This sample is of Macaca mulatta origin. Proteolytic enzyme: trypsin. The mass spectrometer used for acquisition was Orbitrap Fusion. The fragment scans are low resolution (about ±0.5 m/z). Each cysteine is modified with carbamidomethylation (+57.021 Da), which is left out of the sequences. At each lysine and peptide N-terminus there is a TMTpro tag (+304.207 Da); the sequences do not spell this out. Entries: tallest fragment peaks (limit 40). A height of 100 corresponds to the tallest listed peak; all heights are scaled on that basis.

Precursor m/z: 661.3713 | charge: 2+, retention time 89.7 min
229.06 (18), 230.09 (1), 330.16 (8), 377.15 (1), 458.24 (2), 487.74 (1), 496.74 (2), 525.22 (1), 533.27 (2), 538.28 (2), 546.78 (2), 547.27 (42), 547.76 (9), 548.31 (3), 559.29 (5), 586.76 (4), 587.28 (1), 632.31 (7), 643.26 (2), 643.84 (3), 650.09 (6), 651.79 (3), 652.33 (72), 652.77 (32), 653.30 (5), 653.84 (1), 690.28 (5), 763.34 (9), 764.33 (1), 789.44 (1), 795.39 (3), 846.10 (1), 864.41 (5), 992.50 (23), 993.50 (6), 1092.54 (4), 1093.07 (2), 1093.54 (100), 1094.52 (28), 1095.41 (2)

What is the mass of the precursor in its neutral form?
1320.728 Da, found by subtracting 1.00728 from the m/z and multiplying the difference by 2.

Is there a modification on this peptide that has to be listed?
No, there is none to report.

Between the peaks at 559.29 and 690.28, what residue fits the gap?
A gap of 130.99 fits methionine (M), residue mass 131.04.

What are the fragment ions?
y(2) +PL 229.06, y(3) +T 330.16, y(5) +TQ 559.29, y(6) +M 690.28, b(2) +DI 533.27, b(3) +V 632.31, b(4) +M 763.34, b(5) +T 864.41, b(6) +Q 992.50, b(7) +T 1093.54, prec-H2O^2+ 652.33, b(4) isotope 764.33, b(6) isotope 993.50, b(7) isotope 1094.52

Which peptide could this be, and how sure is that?
DIVMTQTPL, probability 0.99

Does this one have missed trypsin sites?
No.

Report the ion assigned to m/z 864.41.
The peak at m/z 864.41 belongs to b(5), i.e. the first 5 residues (DIVMT), charge 1+.

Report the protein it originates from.
Immunoglobulin V-set domain-containing protein (A0A5F7ZYZ1), residues 21 to 29; the same sequence is also encoded elsewhere (other genes: 37).

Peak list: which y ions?
y2, y3, y5 and y6.